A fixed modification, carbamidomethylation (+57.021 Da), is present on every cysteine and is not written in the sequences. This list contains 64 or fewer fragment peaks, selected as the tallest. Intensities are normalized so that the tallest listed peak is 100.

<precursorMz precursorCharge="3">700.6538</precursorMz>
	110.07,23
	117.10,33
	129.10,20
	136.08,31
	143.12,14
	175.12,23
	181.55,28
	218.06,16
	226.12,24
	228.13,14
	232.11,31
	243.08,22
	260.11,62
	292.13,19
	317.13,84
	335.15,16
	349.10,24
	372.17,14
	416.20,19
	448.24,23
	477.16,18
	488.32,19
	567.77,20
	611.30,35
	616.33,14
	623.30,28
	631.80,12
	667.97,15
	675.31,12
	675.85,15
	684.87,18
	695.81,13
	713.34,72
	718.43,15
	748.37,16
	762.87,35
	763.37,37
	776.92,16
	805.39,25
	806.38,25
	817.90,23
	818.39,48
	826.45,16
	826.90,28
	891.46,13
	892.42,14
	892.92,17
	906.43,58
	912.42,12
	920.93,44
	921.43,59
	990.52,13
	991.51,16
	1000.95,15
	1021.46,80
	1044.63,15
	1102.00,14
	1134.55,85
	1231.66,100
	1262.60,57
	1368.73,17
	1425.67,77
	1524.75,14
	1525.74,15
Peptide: VCGMQVYQLDTGHYLCR
Conf.: near certain, 99%
Could also be: none
Modified residues: only the fixed ones
Formula: C89H138N26O27S3
Intensity explained: 72%
Bonds covered: 16 of 16
From protein: Inositol hexakisphosphate kinase 1 (IP6K1, Q92551)
Position in protein: 260-276
Protein's organism: Homo sapiens
Assigned peaks: 1134.55 is y9+, 317.13 is b3+, 1021.46 is y8+, 1425.67 is y11+, 713.34 is y11++, 260.11 is b2+, 921.43 is y15++ isotope, 906.43 is y7+, 1262.60 is y10+, 818.39 is y13-NH3++, 920.93 is y15++, 763.37 is y12++ isotope, 611.30 is y4+, 762.87 is y12++, 232.11 is a2+, 136.08 is imm Y, 826.90 is y13++, 623.30 is y10-NH3++, 805.39 is y6+, 349.10 is internal CGM, 175.12 is y1+, 110.07 is imm H, 448.24 is y3+, 817.90 is y13-H2O++, 567.77 is y9++, 292.13 is internal YQ, 416.20 is internal GMQV, 477.16 is internal CGMQ, 892.92 is y14++ isotope, 748.37 is y5+, 218.06 is internal CG, 335.15 is y2+, 1000.95 is y16++, 1525.74 is y12+ isotope, 228.13 is internal QV, 1524.75 is y12+, 892.42 is y14++, 631.80 is y10++, 912.42 is y15-NH3++

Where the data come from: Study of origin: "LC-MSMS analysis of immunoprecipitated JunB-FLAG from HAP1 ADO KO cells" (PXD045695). Taxonomy: Homo sapiens. Sample conditions: strain: HAP1; material: cells; genotype: ADO knockout, transfected with JUNB-FLAG plasmid; health: chronic myelogenous leukemia derived cell line; treatment: non-targeting control siRNA; dose: 25 nM siRNA; medium: IMDM; extract: JUNB-FLAG immunoprecipitation (Flag-Trap), Arg-C digest. The mass spectrometer used was Orbitrap Eclipse, with HCD as the fragmentation method.